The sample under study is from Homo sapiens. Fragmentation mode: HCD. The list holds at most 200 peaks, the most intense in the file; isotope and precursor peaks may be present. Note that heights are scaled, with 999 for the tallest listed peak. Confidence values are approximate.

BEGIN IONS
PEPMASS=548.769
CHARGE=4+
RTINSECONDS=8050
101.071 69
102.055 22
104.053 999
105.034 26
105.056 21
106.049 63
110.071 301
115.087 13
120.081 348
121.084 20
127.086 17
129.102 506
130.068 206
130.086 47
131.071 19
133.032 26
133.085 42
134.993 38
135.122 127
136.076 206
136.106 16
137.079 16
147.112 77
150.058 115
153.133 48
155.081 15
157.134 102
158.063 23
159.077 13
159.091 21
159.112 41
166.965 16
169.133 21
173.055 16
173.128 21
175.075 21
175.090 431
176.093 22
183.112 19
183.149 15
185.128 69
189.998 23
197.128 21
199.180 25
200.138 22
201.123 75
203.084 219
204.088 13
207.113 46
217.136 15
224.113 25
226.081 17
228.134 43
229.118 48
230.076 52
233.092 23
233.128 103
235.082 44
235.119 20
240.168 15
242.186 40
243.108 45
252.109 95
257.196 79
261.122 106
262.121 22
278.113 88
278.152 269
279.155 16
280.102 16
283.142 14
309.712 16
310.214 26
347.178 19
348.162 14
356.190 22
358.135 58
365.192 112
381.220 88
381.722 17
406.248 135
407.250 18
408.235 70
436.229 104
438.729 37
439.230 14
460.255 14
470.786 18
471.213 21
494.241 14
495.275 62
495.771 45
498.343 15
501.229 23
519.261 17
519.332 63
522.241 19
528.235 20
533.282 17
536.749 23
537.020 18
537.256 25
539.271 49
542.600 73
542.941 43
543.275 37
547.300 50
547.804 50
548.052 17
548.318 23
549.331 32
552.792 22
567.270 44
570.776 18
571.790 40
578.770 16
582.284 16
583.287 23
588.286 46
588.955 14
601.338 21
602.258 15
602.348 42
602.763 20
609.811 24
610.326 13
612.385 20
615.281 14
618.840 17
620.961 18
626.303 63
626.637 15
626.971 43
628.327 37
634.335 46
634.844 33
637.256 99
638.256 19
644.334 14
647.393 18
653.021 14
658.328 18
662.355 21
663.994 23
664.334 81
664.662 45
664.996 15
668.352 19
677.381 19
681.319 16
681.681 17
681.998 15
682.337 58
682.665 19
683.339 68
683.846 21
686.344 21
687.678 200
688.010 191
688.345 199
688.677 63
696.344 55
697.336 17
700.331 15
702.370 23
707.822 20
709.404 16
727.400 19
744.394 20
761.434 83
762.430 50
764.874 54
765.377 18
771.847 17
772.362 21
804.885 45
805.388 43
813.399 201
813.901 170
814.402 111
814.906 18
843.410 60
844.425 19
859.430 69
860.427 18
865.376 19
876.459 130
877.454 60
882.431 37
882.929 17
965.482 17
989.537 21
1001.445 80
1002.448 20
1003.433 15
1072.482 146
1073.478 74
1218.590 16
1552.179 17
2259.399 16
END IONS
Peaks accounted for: 150.058 -> y1 +M, 278.152 -> y2 +K, 406.248 -> y3 +K, 519.332 -> y4 +I, 647.393 -> y5 +Q, 761.434 -> y6 +N, 381.220 -> y6++, 876.459 -> y7 +D, 438.729 -> y7++, 989.537 -> y8 +L, 495.275 -> y8++, 552.792 -> y9++ +D, 609.811 -> y10++ +N, 683.339 -> y11++ +F, 764.874 -> y12++ +Y, 813.399 -> y13++ +P, 542.600 -> y13+++, 588.286 -> y14+++ +H, 626.303 -> y15+++ +N, 663.994 -> y16+++ +L, 687.678 -> y17+++ +A, 203.084 -> b2 +MA, 567.270 -> b5 +LNH, 602.258 -> b10++, 681.681 -> b17+++, 261.122 -> y2-NH3, 744.394 -> y6-NH3, 859.430 -> y7-NH3, 804.885 -> y13-NH3++, 175.090 -> a2, 539.271 -> a5, 157.134 -> int AL-CO, 185.128 -> int AL, 200.138 -> int LN-CO, 201.123 -> int DL-CO, 224.113 -> int NH-CO, 228.134 -> int LN, 229.118 -> int DL, 230.076 -> int ND, 235.119 -> int HP, 242.186 -> int IK, 243.108 -> int NQ, 252.109 -> int NH, 257.196 -> int KK, 356.190 -> int NQI, 358.135 -> int DNQ, 365.192 -> int LNH, 436.229 -> int ALNH, 637.256 -> int PYFND, 101.071 -> immonium Q, 104.053 -> immonium M, 110.071 -> immonium H, 120.081 -> immonium F, 136.076 -> immonium Y, 105.056 -> immonium M isotope, 121.084 -> immonium F isotope, 137.079 -> immonium Y isotope, 176.093 -> a2 isotope, 204.088 -> b2 isotope, 279.155 -> y2 isotope, 381.722 -> y6++ isotope, 407.250 -> y3 isotope, 439.230 -> y7++ isotope, 602.763 -> b10++ isotope, 626.637 -> y15+++ isotope, 638.256 -> int PYFND isotope, 683.846 -> y11++ isotope, 688.010 -> y17+++ isotope, 688.345 -> y17+++ 2nd isotope, 688.677 -> y17+++ 3rd isotope, 765.377 -> y12++ isotope, 805.388 -> y13-NH3++ isotope, 813.901 -> y13++ isotope, 814.402 -> y13++ 2nd isotope, 814.906 -> y13++ 3rd isotope, 860.427 -> y7-NH3 isotope
Sequence: MALNHPYFNDLDNQIKKM
Est. probability: 99%
Modifications: none
Elemental formula: C97H150N26O28S2
Monoisotopic mass: 2191.0554 Da
Share of listed intensity explained: 61%
Bonds covered: 17 of 17
From protein: Cyclin-dependent kinase 1 (CDK1, P06493)
Protein positions: 280-297
Taxon: Homo sapiens
Order not fixed by the main ion series: none